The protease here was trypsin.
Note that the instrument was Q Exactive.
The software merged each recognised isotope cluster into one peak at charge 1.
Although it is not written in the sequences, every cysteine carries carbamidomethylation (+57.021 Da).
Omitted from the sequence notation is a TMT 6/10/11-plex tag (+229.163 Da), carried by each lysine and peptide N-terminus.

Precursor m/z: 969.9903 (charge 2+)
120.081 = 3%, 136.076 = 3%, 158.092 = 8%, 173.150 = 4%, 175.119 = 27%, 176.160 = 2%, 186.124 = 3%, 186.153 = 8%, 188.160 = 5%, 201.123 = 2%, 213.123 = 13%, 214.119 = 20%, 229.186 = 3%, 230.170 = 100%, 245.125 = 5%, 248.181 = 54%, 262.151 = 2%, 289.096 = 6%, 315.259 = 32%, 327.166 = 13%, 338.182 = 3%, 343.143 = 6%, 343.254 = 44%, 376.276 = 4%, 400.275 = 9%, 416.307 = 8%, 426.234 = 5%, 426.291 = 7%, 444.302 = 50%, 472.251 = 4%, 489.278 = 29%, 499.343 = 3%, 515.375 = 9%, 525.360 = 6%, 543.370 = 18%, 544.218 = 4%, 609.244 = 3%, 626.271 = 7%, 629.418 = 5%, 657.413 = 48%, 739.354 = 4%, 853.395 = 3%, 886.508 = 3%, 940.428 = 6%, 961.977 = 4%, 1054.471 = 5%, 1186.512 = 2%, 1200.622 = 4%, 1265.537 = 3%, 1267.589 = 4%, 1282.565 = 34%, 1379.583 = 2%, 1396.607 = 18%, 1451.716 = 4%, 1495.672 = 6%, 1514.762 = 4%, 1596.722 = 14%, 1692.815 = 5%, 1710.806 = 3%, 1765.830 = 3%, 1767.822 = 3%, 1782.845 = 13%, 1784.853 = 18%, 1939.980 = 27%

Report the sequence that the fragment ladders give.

The precursor appears at m/z 969.9903 with charge 2+; its neutral mass is 1937.966 Da.

The y series goes from the C-terminus, and its starting value is water plus a proton (19.018):
y1 175.119: +156.101 = R
y2 338.182: +163.063 = Y
y4 626.271: +288.089 = possibly C(+57.02) + Q (order not shown)
y5 739.354: +113.083 = L/I
y6 853.395: +114.041 = N
y7 940.428: +87.033 = S
y8 1054.471: +114.043 = N
y10 1282.565: +228.094 = possibly D + L/I, or E + V, or M + P, or N + N (order not shown)
y11 1396.607: +114.042 = N
y12 1495.672: +99.065 = V
y13 1596.722: +101.050 = T
Going from the last y ion to the whole peptide (MH+): 342.25 = L/I with the terminal +229.16

b ions in order from the N-terminus, measured from a proton (1.007):
b1 343.254: +342.247 = L/I with the terminal +229.16
b2 444.302: +101.048 = T
b3 543.370: +99.068 = V
b4 657.413: +114.043 = N
b 1200.622: +543.209 = residues left unassigned

Together the steps give LTVN{228.094}NSNL{288.089}YR, with each open stretch written as its mass. L is written for L/I.

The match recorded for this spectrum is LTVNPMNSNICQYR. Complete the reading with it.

PM weighs 228.093, for the gap of 228.094.
C(+57.02)Q weighs 288.089, for the gap of 288.089.
The peptide's calculated mass is 1937.965 Da.

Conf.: very high, 99%
Fragment assignments: 230.170 [cleaved tag], 444.302 [b2+], 657.413 [b4+], 343.254 [b1+], 1282.565 [y10+], 315.259 [a1+], 175.119 [y1+], 214.119 [int VN], 543.370 [b3+], 1396.607 [y11+], 1596.722 [y13+], 515.375 [a3+], 416.307 [a2+], 158.092 [y1-NH3+], 426.291 [b2-H2O+], 626.271 [y4+], 940.428 [y7+], 525.360 [b3-H2O+], 1495.672 [y12+], 343.143 [int NPM], 289.096 [int CQ], 629.418 [a4+], 1054.471 [y8+], 1200.622 [b9+], 544.218 [int PMNSN], 739.354 [y5+], 186.124 [int VN-CO], 136.076 [imm(Y)], 609.244 [y4-NH3+], 1265.537 [y10-NH3+], 338.182 [y2+], 853.395 [y6+], 1379.583 [y11-NH3+], 201.123 [int TV]